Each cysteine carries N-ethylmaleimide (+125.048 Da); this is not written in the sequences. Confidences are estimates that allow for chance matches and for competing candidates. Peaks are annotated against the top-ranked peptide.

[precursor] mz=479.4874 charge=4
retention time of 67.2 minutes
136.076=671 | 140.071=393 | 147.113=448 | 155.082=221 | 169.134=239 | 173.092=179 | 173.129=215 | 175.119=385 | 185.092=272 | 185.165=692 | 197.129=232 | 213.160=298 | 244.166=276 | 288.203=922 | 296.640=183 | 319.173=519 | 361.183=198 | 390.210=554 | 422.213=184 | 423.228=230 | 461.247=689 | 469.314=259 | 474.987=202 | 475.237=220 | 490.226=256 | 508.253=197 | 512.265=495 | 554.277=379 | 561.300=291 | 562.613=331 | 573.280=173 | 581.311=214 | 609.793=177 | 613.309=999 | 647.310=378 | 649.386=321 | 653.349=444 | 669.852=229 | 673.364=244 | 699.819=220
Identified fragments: nothing assigned
Match: no peptide assigned
Observed mass: 1913.920 Da

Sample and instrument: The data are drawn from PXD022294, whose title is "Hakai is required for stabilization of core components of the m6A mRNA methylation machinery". Origin (species): Drosophila melanogaster. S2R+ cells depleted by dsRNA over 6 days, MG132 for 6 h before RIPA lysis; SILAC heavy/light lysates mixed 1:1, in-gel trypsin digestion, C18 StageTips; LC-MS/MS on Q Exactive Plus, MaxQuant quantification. Recorded for this sample: strain: S2R+; material: cells; genotype: control knockdown (lacZ dsRNA). Digestion was done with trypsin. Fragment spectra were generated by HCD and measured on Q Exactive Plus.